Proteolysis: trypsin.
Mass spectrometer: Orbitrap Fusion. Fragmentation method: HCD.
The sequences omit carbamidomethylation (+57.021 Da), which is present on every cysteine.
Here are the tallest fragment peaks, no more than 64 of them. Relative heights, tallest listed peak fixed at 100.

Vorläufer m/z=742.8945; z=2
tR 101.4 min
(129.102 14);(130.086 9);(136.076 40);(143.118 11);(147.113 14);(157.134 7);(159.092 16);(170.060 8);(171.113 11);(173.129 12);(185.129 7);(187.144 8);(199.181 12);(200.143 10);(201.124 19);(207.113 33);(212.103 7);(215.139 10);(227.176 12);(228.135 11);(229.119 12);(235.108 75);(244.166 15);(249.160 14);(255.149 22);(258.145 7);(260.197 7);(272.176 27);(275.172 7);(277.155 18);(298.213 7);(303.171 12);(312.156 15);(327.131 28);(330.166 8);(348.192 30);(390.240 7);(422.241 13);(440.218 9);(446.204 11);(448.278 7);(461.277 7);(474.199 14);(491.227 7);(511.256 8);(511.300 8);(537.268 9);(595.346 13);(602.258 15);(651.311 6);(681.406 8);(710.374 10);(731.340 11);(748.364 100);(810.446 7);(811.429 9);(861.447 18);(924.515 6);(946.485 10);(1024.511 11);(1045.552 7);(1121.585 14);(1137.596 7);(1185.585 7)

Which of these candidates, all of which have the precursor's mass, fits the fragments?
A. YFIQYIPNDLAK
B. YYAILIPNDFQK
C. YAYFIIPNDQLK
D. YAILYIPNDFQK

Choice D (YAILYIPNDFQK). Counting the matched b and y ions gives 1 for A, 9 for B, 3 for C and 12 for D.

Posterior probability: 99%
Explained peaks:
129.102	y1-H2O
130.086	y1-NH3
136.076	Y immonium
147.113	y1
157.134	internal-AI-CO
185.129	internal-AI
199.181	internal-IL-CO
207.113	a2
212.103	internal-PN
227.176	internal-IL
235.108	b2
249.160	internal-LY-CO
258.145	y2-NH3
275.172	y2
277.155	internal-LY
298.213	internal-AIL
327.131	internal-PND
348.192	b3
390.240	internal-ILY
422.241	y3
440.218	internal-IPND
461.277	b4
474.199	internal-PNDF
537.268	y4
602.258	internal-PNDFQ
651.311	y5
731.340	y6-NH3
748.364	y6
861.447	y7
1024.511	y8
1137.596	y9